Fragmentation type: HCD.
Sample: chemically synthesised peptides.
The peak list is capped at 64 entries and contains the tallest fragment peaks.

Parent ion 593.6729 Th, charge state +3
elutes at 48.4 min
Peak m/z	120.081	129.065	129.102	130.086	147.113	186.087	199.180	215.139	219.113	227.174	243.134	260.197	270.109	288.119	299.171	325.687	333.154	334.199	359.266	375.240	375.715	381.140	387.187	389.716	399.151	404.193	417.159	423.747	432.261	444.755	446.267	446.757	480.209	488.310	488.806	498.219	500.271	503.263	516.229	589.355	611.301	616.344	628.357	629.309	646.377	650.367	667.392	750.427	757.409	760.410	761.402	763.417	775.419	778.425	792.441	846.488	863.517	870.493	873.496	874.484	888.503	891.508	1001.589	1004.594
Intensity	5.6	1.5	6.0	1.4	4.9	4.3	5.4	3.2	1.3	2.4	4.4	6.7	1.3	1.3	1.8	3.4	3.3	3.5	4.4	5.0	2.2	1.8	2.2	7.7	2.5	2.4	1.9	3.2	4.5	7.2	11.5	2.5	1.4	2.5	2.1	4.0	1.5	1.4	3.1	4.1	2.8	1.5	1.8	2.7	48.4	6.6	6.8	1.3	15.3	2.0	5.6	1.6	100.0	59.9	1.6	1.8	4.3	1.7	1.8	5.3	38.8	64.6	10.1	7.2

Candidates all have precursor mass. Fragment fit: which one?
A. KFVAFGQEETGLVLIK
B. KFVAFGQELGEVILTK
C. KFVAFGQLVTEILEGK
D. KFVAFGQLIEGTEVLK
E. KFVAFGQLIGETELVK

D
Matching b and y ions: 9 for A, 7 for B, 12 for C, 18 for D and 16 for E.

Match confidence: 99%
Ion assignments:
Imm-F 120.081
y1-H2O 129.102
y1-NH3 130.086
y1 147.113
internal-GQ 186.087
internal-LI-CO 199.180
internal-IE-CO 215.139
internal-AF 219.113
internal-LI 227.174
internal-IE 243.134
y2 260.197
internal-EGT-H2O 270.109
internal-EGT 288.119
internal-GQL 299.171
b6++ 325.687
internal-FGQ 333.154
y3 359.266
b3 375.240
internal-GTEV 387.187
b7++ 389.716
internal-AFGQ 404.193
internal-EGTE 417.159
y8++ 444.755
y4 488.310
y5 589.355
y6 646.377
b6 650.367
a7 750.427
y7-H2O 757.409
b14++ 760.410
b7-NH3 761.402
y7 775.419
b7 778.425
a8 863.517
y8-H2O 870.493
b8-H2O 873.496
b8-NH3 874.484
y8 888.503
b8 891.508
y9 1001.589
b9 1004.594